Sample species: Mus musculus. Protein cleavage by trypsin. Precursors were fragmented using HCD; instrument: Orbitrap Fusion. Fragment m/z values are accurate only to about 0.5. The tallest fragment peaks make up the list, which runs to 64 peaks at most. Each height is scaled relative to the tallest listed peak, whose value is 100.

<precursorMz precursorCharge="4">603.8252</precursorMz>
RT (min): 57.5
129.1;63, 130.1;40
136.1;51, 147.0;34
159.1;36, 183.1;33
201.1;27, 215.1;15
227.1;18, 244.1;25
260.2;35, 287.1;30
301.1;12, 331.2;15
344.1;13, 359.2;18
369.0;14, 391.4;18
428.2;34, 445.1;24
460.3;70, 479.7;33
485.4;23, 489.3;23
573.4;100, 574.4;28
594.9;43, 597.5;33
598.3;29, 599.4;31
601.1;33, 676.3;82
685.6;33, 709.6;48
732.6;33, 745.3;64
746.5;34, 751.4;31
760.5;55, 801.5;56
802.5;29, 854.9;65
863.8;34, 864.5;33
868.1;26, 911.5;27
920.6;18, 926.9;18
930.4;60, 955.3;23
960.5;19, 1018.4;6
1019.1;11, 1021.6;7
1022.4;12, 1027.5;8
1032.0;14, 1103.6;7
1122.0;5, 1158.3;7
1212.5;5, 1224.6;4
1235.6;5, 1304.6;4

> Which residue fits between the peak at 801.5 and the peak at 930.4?
Delta = 128.9; match: glutamate (E) (residue mass 129.0).

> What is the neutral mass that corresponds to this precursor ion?
(m/z − 1.00728) × 4 = 2411.272 Da.

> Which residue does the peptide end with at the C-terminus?
That is lysine (K).

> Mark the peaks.
129.1 [y1-H2O], 136.1 [imm. Y], 147.0 [y1], 260.2 [y2], 287.1 [y5++], 359.2 [y3], 460.3 [y4], 573.4 [y5], 574.4 [y5 isotope], 599.4 [precursor-H2O++++], 601.1 [y11++], 676.3 [b12-H2O++], 685.6 [b12++ or b18+++], 751.4 [y14++], 801.5 [y7], 802.5 [y7 isotope], 854.9 [b15-H2O++], 863.8 [b15++], 911.5 [b7 or b16-H2O++], 920.6 [b16++], 930.4 [y8], 1018.4 [b18-H2O++], 1027.5 [b18++]

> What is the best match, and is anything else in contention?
{"EHRPVYEGKDGTIEDIITVLK": "almost certain, 99%"}

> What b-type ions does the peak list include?
b15, b16 and b18.

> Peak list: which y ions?
y1, y2, y3, y4, y5, y7, y8, y11 and y14.